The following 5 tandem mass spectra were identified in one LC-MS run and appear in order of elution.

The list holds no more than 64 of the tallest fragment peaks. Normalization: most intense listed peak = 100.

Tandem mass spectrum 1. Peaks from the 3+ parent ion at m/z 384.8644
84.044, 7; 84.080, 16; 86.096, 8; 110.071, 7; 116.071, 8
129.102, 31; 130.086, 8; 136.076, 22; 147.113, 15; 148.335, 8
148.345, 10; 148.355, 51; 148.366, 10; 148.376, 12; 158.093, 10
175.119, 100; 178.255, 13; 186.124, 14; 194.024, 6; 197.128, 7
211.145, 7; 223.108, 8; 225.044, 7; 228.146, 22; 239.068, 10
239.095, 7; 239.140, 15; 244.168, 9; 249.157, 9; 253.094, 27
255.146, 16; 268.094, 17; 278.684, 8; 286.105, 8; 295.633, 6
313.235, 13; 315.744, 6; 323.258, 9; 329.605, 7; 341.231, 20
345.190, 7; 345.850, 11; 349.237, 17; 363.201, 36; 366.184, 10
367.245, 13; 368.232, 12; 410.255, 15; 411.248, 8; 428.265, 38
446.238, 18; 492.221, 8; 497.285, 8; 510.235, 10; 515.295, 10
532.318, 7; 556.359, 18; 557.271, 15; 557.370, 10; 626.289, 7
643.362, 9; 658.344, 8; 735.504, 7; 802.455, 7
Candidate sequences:
- RALSSQM(ox)STR | 0.99
Calculated monoisotopic mass: 1151.5717 Da
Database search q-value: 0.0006
Ions assigned:
175.119	y1
428.265	b4
363.201	y3
228.146	b2
341.231	b3
446.238	y4-CH4SO
410.255	b4-H2O
313.235	a3
510.235	y4
515.295	b5
158.093	y1-NH3
643.362	b6
86.096	imm. L/I
492.221	y4-H2O
497.285	b5-H2O
84.044	imm. Q-NH3
345.190	y3-H2O

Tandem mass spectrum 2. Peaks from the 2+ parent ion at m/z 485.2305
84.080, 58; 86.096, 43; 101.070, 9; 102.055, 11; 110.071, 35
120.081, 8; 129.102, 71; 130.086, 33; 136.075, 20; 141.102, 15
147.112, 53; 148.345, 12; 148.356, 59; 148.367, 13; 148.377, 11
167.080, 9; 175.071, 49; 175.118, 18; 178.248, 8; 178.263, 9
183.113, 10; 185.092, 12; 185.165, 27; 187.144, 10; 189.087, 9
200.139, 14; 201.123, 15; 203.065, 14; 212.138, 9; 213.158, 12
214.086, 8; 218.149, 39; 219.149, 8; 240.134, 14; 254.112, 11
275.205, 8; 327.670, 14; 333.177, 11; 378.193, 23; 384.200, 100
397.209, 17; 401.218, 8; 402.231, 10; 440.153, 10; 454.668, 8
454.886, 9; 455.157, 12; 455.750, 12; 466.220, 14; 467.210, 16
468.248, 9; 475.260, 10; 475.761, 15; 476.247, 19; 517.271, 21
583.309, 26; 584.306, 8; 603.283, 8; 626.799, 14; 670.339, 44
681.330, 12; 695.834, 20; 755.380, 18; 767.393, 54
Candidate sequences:
- DSPSSVSYK | 0.85
- another sequence or form | 0.15
Calculated monoisotopic mass: 968.4451 Da
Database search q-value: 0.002
Ions assigned:
384.200	y7++
129.102	y1-H2O
84.080	imm. K-NH3
767.393	y7
147.112	y1
175.071	a2
670.339	y6
130.086	y1-NH3
583.309	y5
136.075	imm. Y
397.209	y3
203.065	b2

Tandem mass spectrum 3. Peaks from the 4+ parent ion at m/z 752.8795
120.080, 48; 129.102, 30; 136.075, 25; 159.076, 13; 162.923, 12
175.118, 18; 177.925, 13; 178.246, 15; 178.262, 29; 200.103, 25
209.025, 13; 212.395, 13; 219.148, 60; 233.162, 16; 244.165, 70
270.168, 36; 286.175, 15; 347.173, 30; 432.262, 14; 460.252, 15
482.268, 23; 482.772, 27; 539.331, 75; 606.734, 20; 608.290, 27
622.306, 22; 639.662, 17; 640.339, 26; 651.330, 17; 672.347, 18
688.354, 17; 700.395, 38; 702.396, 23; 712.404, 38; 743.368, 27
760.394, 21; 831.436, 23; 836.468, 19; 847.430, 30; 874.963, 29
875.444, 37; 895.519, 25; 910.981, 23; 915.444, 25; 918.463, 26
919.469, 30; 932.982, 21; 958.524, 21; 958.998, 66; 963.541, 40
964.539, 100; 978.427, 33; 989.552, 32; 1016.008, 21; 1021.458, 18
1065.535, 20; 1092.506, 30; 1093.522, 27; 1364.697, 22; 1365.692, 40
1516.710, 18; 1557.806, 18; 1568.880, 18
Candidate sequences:
- ADLNKAFSMNPAFQTSHTFSIGSQALPK | 0.90
Calculated monoisotopic mass: 3007.4862 Da
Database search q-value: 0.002
Ions assigned:
244.165	y2
958.998	y18++
120.080	imm. F
700.395	y7
847.430	b8
129.102	y1-H2O
1092.506	b10
743.368	b7-NH3
1016.008	y19++
760.394	b7
639.662	y18+++
159.076	a2

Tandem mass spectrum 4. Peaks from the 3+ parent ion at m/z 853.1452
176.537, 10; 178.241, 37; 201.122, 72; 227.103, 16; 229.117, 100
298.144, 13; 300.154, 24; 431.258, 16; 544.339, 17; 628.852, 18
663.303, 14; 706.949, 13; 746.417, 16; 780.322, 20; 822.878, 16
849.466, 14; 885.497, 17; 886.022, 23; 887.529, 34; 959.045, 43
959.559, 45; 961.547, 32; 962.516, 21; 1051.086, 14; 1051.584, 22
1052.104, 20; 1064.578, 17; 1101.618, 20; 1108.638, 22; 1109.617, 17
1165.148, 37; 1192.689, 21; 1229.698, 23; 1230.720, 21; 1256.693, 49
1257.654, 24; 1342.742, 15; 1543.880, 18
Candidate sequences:
- VELDALFNIAELKDVPFVILGNK | 0.90
Calculated monoisotopic mass: 2556.4203 Da
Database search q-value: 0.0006
Ions assigned:
229.117	b2
201.122	a2
959.045	y17++
1165.148	y21++
887.529	y8
300.154	internal LDA
1229.698	y22++
1108.638	y20++
1051.584	y19++ isotope
1101.618	y10
885.497	y16++
544.339	y5
431.258	y4
1051.086	y19++

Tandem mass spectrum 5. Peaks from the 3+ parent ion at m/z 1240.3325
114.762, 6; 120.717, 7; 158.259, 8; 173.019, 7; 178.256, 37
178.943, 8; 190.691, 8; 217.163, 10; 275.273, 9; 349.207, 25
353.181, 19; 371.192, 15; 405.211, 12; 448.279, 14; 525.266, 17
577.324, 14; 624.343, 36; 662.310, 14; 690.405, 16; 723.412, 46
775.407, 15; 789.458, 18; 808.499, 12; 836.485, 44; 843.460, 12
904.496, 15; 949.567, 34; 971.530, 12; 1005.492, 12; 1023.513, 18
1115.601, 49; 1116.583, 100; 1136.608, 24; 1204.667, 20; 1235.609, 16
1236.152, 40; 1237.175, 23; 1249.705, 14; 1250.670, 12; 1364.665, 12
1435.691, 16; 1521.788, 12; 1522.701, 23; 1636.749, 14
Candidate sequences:
- EQIYQIFTLLPPTTQVVLLSATM(ox)PNDVLEVTTK | 0.90
Calculated monoisotopic mass: 3717.9791 Da
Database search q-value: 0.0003
Ions assigned:
1115.601	y10
349.207	y3
1136.608	b9
353.181	b3-H2O
1023.513	b8
789.458	y7
525.266	internal PPTTQ
690.405	y6
775.407	b6
371.192	b3
904.496	y8
662.310	b5
1249.705	b10
448.279	y4
577.324	y5
1005.492	b8-H2O

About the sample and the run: Peptides were generated by digestion with trypsin. The technique used to fragment the peptides was HCD.